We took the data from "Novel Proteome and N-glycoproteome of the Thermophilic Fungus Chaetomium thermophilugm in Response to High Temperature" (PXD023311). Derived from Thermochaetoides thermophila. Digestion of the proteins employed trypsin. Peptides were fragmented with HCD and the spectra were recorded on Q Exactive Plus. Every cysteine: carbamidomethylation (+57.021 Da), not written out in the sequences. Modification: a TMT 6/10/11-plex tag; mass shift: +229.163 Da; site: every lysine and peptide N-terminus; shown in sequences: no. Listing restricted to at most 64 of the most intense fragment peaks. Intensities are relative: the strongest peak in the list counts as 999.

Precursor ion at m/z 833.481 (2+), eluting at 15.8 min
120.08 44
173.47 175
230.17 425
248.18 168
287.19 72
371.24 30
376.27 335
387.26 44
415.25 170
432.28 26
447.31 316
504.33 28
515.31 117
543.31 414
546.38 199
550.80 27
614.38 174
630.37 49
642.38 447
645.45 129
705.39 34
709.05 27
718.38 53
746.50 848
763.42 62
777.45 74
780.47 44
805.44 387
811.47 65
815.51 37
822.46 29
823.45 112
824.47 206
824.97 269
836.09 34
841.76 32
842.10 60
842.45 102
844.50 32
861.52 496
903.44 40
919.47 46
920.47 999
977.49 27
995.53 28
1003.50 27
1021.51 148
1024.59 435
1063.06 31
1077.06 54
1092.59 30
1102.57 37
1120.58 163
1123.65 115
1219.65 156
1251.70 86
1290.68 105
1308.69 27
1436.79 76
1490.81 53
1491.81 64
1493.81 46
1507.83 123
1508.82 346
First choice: GQQVYN(deam)TVVAK
Certainty: 99%
PTMs: deamidation on N6 | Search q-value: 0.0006 | Source protein: Carboxylic ester hydrolase (CTHT_0020750, G0S3E7) | Location: 285-295 | Taxon: Chaetomium thermophilum
Peak assignments: y1 at 376.27, y2 at 447.31, y3 at 546.38, y4 at 645.45, y5 at 746.50, y6 at 861.52, y7 at 1024.59, y8 at 1123.65, y9 at 1251.70, b1 at 287.19, b2 at 415.25, b3 at 543.31, b4 at 642.38, b5 at 805.44, b6 at 920.47, b7 at 1021.51, b8 at 1120.58, b9 at 1219.65, b10 at 1290.68, y6-NH3 at 844.50, b6-NH3 at 903.44, b7-H2O at 1003.50, b8-H2O at 1102.57, a2 at 387.26, a3 at 515.31, a4 at 614.38, a5 at 777.45, a8 at 1092.59, precursor-H2O++ at 824.47, precursor-NH3++ at 824.97, tag ion at 230.17